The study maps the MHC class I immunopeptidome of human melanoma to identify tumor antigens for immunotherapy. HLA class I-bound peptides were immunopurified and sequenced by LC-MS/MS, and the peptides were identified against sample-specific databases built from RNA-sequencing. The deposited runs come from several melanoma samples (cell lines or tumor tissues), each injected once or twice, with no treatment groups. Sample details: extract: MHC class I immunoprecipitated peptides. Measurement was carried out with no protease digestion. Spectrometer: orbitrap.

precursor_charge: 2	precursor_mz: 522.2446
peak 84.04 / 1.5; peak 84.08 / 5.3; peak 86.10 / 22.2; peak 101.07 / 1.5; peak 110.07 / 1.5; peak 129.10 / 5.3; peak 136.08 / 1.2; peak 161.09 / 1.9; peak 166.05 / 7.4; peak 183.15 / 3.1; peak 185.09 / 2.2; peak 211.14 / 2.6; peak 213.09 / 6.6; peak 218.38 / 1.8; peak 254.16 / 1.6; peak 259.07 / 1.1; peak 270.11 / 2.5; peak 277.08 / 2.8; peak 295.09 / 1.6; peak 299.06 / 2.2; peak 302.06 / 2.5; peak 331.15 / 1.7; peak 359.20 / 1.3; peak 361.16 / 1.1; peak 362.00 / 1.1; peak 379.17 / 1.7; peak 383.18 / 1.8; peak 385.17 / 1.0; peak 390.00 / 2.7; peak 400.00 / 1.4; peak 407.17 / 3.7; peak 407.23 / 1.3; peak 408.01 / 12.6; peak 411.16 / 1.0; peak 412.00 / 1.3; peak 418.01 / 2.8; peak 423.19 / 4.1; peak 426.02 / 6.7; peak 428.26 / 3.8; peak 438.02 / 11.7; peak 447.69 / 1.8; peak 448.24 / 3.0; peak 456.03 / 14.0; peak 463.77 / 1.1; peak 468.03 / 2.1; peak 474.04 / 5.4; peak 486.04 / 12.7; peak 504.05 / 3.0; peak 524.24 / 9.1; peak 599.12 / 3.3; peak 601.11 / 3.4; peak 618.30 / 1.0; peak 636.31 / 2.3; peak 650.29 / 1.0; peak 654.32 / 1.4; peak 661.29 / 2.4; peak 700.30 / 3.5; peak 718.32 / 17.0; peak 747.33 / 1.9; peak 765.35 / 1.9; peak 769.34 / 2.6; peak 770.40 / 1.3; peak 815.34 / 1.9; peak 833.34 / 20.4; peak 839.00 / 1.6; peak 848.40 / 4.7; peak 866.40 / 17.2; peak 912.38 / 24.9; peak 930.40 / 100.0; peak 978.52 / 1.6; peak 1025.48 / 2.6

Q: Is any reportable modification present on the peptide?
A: Yes, the peptide is modified: oxidation on M9.

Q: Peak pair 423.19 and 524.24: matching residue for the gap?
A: Measured gap 101.05 versus residue mass 101.05: a match to threonine (T).

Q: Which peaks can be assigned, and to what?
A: 166.05 [y1 +M(+15.99)], 295.09 [y2 +E], 423.19 [y3 +K], 524.24 [y4 +T], 661.29 [y5 +H], 331.15 [y5 2+], 718.32 [y6 +G], 833.34 [y7 +D], 930.40 [y8 +P], 211.14 [b2 +IP], 277.08 [y2-H2O], 654.32 [y6-CH4SO], 700.30 [y6-H2O], 769.34 [y7-CH4SO], 815.34 [y7-H2O], 866.40 [y8-CH4SO], 912.38 [y8-H2O], 183.15 [a2], 185.09 [internal PD-CO], 213.09 [internal PD], 270.11 [internal PDG], 407.17 [internal PDGH], 411.16 [internal DGHT], 636.31 [internal PDGHTK], 84.04 [E-H2O immonium], 84.08 [K-NH3 immonium], 86.10 [L/I immonium], 110.07 [H immonium]

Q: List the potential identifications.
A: IPDGHTKEM(+15.99)
Probability correct: 99%
Not ruled out: -

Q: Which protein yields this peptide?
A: Bifunctional glutamate/proline--tRNA ligase (EPRS1, P07814), residues 702 to 710.

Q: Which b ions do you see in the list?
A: b2.

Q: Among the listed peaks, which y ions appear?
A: y1, y2, y3, y4, y5, y6, y7 and y8.

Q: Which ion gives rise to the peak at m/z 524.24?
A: The ion y4 gives the peak at m/z 524.24; it corresponds to the last 4 residues (TKEM), charge 1+.